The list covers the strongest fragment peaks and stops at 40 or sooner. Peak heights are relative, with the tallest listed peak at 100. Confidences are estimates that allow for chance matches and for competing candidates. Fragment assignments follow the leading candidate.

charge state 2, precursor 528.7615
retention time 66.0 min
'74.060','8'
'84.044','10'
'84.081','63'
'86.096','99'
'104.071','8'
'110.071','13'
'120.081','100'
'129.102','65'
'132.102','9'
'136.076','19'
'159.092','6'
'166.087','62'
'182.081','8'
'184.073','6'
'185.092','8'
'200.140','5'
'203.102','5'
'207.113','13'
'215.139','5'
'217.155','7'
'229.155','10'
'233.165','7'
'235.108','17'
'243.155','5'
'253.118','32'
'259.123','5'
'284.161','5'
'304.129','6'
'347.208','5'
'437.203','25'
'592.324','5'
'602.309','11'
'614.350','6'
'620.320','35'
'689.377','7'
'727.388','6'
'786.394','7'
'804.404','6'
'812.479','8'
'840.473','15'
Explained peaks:
166.09	y1
253.12	y2
437.20	y4
200.14	b2
347.21	b3
620.32	b5
804.40	b7
235.11	y2-H2O
602.31	b5-H2O
786.39	b7-H2O
592.32	a5
185.09	int PS
84.08	immonium K-NH3
120.08	immonium F
159.09	immonium W
Candidate peptides:
* KAFSWPSSF, probability 0.99
Modifications: none
Chemical formula: C52H69N11O13
Intensity explained: 52%
Backbone bonds with an ion: 5 of 8
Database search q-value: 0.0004
From protein: Zinc finger protein 709 (ZNF709, Q8N972)
Organism: Homo sapiens
Neutral mass: 1055.508 Da

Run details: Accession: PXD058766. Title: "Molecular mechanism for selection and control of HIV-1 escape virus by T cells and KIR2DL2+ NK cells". Species in the dataset: Homo sapiens and Human immunodeficiency virus 1. Sample details: strain: CD4.221-C*12:02; material: B lymphoblastoid cells; treatment: HIV-1 NL4-3 PolV472A infection; genotype: virus Pol V472A mutant; time: 3 days post infection; extract: HLA class I peptides (W6/32 immunoprecipitation); fraction: even fraction pool. Digestion enzyme: none used. The data come from Q Exactive HF.